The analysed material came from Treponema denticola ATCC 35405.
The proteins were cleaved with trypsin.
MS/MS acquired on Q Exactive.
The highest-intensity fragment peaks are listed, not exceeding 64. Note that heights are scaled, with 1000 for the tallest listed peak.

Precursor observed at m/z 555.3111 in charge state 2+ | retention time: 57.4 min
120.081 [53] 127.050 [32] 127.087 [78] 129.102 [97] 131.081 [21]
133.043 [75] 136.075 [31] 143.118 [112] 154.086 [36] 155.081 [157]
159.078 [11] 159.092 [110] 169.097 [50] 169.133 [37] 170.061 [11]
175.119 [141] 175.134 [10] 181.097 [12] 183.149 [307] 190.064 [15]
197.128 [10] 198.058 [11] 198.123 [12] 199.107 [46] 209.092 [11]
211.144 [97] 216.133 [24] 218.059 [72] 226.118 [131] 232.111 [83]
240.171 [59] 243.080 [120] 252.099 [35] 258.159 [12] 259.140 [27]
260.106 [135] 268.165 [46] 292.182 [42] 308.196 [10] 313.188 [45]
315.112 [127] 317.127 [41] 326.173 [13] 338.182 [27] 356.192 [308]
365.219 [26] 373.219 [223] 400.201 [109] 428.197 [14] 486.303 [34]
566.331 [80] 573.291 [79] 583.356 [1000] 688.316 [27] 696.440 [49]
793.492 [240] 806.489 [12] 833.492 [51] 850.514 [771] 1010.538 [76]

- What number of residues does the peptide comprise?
  10 residues in total.

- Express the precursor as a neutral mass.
  The expression (m/z − 1.00728) × 2 evaluates to 1108.608 Da.

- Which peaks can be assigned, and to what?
  internal GP-CO: 127.09
imm(C(cam)): 133.04
internal GP: 155.08
y1: 175.12
internal PT-H2O: 181.10
internal PI-CO: 183.15
internal C[+57.0215]G-CO: 190.06
internal PT: 199.11
internal PI: 211.14
internal C[+57.0215]G: 218.06
a2: 232.11
y2-H2O: 258.16
y2-NH3: 259.14
b2: 260.11
internal GPI: 268.17
y5 2+: 292.18
internal PIP: 308.20
internal C[+57.0215]GP: 315.11
b3: 317.13
y3-NH3: 356.19
internal GPIP: 365.22
y3: 373.22
internal C[+57.0215]GPI: 428.20
y4: 486.30
y5-NH3: 566.33
y5: 583.36
y6: 696.44
y7: 793.49
y8-NH3: 833.49
y8: 850.51
y9: 1010.54

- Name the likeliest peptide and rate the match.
  VC[+57.0215]GPIPLPTR
Reliability: 99%

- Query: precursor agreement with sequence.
  The mass error is +1.2 ppm, as the calculated m/z is 555.3104.

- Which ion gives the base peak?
  The ion y5 gives the peak at m/z 583.356; it corresponds to the last 5 residues (PLPTR), charge 1+.

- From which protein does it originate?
  Small ribosomal subunit protein uS10 (rpsJ, Q73PN2), residues 36 to 45.